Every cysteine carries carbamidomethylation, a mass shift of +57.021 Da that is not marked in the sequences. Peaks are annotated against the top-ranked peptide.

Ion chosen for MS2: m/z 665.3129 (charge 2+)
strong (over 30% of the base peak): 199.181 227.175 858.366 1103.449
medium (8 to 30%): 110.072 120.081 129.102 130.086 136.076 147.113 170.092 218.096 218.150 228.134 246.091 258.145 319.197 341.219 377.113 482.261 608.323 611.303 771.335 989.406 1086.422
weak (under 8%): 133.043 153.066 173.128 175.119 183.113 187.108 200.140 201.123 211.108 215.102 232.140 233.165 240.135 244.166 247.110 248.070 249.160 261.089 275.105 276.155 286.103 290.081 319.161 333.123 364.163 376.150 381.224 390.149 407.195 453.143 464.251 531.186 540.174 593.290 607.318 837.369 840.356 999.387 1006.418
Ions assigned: 199.181 [a(2)]; 858.366 [y(7)]; 227.175 [b(2)]; 1103.449 [y(9)]; 147.113 [y(1)]; 129.102 [y(1)-H2O]; 136.076 [immonium Y]; 319.197 [y(3)]; 341.219 [b(3)]; 482.261 [y(4)]; 989.406 [y(8)]; 771.335 [y(6)]; 130.086 [y(1)-NH3]; 228.134 [LN internal]; 218.096 [NM-CO internal]; 218.150 [y(2)]; 246.091 [NM internal]; 377.113 [SCE internal]; 611.303 [y(5)]; 1086.422 [y(9)-NH3]; 201.123 [y(2)-NH3]; 290.081 [CE internal]; 248.070 [SC internal]; 453.143 [CEY internal]; 200.140 [y(2)-H2O]; 840.356 [y(7)-H2O]; 133.043 [immonium C(cam)]; 540.174 [SCEY internal]; 464.251 [y(4)-H2O]; 333.123 [NMS internal]; 593.290 [y(5)-H2O]
Proposed peptide: LLNMSCEYTAK, confident
PTMs: only the fixed ones
Calculated mass: 1328.6105 Da
Share of listed intensity explained: 75%
Bond coverage: 9 of 10
Observed mass: 1328.611 Da
Stretches of unproven order: none

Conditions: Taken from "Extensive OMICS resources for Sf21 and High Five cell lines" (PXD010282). The study covers Spodoptera frugiperda and Trichoplusia ni. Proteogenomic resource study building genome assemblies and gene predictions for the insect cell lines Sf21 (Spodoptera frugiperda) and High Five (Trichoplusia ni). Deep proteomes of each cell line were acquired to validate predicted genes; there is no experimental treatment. Recorded for this sample: strain: Sf21; material: cells; extract: tryptic peptides, high pH reversed-phase prefractionated; method: MaxQuant Andromeda peak list, HCD FTMS. Protein digestion was performed with trypsin. Peaks come from MaxQuant's processed lists, in which most multiply charged fragments are given as 1+.